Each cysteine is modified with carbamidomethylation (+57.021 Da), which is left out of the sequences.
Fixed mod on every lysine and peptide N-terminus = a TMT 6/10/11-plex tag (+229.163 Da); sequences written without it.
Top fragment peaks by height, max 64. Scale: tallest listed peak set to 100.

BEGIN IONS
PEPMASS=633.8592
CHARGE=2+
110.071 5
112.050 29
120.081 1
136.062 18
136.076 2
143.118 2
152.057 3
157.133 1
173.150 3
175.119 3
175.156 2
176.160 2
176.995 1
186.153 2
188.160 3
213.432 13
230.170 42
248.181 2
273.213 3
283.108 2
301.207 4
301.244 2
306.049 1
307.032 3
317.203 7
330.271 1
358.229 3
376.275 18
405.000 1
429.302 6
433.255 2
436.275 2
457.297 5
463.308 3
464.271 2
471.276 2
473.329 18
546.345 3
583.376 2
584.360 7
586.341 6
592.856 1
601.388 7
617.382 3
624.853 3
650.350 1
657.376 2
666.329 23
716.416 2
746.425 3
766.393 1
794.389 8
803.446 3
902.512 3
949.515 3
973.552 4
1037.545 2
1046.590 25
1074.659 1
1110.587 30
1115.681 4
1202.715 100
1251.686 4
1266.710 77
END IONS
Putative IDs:
* SFSDQPK (confidence 99%)
PTMs: only the fixed ones
Molecular formula: C51[13C]8H93N11[15N]2O17
Calculated mass: 1265.7021 Da
Precursor error: +1.3 ppm
Explained intensity: 41%
Neutral mass: 1265.704 Da
Fragment annotation:
mz,ion
120.081,imm(F)
230.170,intact tag
317.203,b(1)
376.275,y(1)
436.275,a(2)
464.271,b(2)
473.329,y(2)
583.376,y(3)-H2O
584.360,y(3)-NH3
601.388,y(3)
624.853,prec-H2O(2+)
666.329,b(4)
716.416,y(4)
766.393,a(5)
794.389,b(5)
803.446,y(5)
1266.710,prec

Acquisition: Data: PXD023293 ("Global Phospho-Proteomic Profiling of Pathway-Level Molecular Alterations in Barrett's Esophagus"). The sample comes from Homo sapiens. Conditions of this sample: material: esophageal biopsy; multiplexed: Barrett's esophagus, paired adjacent normal and non-Barrett's control biopsies. Digestion protease: trypsin. Mass spectrometer used: Q Exactive HF-X. Fragment peaks have been charge-reduced to 1+ wherever their charge could be determined.